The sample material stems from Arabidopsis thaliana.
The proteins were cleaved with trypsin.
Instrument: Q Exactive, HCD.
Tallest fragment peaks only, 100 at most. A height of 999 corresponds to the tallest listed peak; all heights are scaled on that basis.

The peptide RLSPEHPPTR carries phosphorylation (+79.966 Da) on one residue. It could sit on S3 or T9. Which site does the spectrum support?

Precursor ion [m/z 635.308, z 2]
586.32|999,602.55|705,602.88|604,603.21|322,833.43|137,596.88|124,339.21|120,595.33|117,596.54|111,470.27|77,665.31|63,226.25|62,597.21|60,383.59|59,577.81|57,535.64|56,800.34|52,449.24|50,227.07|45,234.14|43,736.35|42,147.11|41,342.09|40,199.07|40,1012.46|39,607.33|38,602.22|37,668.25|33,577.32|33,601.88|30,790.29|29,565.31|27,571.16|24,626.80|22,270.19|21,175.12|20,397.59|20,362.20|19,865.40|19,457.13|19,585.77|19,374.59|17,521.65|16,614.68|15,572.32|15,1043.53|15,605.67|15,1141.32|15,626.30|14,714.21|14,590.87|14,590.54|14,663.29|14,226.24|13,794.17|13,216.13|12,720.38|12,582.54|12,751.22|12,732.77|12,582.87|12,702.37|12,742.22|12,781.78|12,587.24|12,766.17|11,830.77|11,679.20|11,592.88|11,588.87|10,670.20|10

Checked against y4 at 470.27, b6 at 800.34 and y7 at 833.43: S3 fits, no fit for T9. The site of modification is S3; the peptide is RLS[+79.9663]PEHPPTR.

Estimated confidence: high, 99%
Ions assigned: y1 (175.12), b2 (270.19), b3-98 (339.21), y4 (470.27), b5-98 (565.31), parent-98(2+) (586.32), y5 (607.33), parent-18(2+) (626.30), parent-17(2+) (626.80), b5 (663.29), b6-98 (702.37), b6 (800.34), y7 (833.43)